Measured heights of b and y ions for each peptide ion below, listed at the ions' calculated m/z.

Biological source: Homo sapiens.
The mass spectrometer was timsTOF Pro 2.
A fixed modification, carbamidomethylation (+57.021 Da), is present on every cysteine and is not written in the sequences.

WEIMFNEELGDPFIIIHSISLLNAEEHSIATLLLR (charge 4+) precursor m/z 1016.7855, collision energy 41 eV
316.129	32	b(2)
429.213	59	b(3)
512.319	89	y(9)(2+)
560.254	35	b(4)
576.840	90	y(10)(2+)
615.419	46	y(5)
686.456	44	y(6)
707.322	56	b(5)
950.408	81	b(7)
990.560	100	y(18)(2+)
1079.450	38	b(8)
1086.527	17	b(18)(2+)
1192.534	17	b(9)

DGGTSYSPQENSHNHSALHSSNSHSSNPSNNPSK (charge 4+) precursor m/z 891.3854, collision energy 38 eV
331.125	56	b(4)
418.157	48	b(5)
559.283	44	y(5)
581.220	43	b(6)
668.252	100	b(7)
743.368	19	y(7)
893.364	19	b(9)

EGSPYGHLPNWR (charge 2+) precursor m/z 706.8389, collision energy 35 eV
361.198	26	y(2)
371.156	17	b(4)
475.241	18	y(3)
534.219	22	b(5)
572.294	100	y(4)
685.378	39	y(5)
728.300	19	b(7)
822.437	36	y(6)
841.384	9	b(8)
879.458	29	y(7)
1042.522	9	y(8)
1139.574	25	y(9)

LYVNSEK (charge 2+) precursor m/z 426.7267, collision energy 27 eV
276.155	20	y(2)
277.155	14	b(2)
363.187	14	y(3)
477.230	51	y(4)
576.299	100	y(5)
577.298	18	b(5)
739.362	29	y(6)

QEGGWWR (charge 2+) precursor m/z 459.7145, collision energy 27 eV
361.198	90	y(2)
547.278	31	y(3)
604.299	35	y(4)
661.320	100	y(5)
790.363	13	y(6)